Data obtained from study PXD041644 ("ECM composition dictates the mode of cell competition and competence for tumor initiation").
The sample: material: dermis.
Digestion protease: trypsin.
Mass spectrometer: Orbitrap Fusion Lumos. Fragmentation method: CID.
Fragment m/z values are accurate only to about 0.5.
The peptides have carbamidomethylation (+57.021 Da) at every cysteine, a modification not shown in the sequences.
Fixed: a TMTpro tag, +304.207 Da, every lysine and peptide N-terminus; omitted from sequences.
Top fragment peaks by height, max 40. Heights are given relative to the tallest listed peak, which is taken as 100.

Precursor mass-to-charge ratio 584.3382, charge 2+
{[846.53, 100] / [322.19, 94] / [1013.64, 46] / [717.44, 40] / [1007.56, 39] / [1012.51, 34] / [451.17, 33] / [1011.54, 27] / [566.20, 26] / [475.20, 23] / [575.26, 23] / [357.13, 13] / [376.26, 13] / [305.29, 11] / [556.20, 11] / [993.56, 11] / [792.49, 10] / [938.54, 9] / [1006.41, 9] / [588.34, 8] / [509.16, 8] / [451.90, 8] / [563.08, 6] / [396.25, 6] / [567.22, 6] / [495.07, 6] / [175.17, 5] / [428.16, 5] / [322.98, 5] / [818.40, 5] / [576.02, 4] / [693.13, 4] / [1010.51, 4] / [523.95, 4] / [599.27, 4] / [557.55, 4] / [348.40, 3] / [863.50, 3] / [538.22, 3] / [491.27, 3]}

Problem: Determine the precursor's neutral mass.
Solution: Neutral mass = 2 × (m/z − 1.00728) = 1166.662 Da.

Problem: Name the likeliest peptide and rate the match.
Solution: AVIEEFR (almost certain)

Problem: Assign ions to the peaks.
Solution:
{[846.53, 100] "b5" / [322.19, 94] "y2" / [1013.64, 46] "unassigned" / [717.44, 40] "b4" / [1007.56, 39] "unassigned" / [1012.51, 34] "unassigned" / [451.17, 33] "y3" / [1011.54, 27] "unassigned" / [566.20, 26] "unassigned" / [475.20, 23] "b2" / [575.26, 23] "p-H2O²⁺" / [357.13, 13] "unassigned" / [376.26, 13] "b1" / [305.29, 11] "unassigned" / [556.20, 11] "unassigned" / [993.56, 11] "b6" / [792.49, 10] "y6" / [938.54, 9] "unassigned" / [1006.41, 9] "unassigned" / [588.34, 8] "b3" / [509.16, 8] "unassigned" / [451.90, 8] "unassigned" / [563.08, 6] "unassigned" / [396.25, 6] "unassigned" / [567.22, 6] "unassigned" / [495.07, 6] "unassigned" / [175.17, 5] "y1" / [428.16, 5] "unassigned" / [322.98, 5] "unassigned" / [818.40, 5] "a5" / [576.02, 4] "unassigned" / [693.13, 4] "unassigned" / [1010.51, 4] "unassigned" / [523.95, 4] "unassigned" / [599.27, 4] "unassigned" / [557.55, 4] "unassigned" / [348.40, 3] "a1" / [863.50, 3] "unassigned" / [538.22, 3] "unassigned" / [491.27, 3] "unassigned"}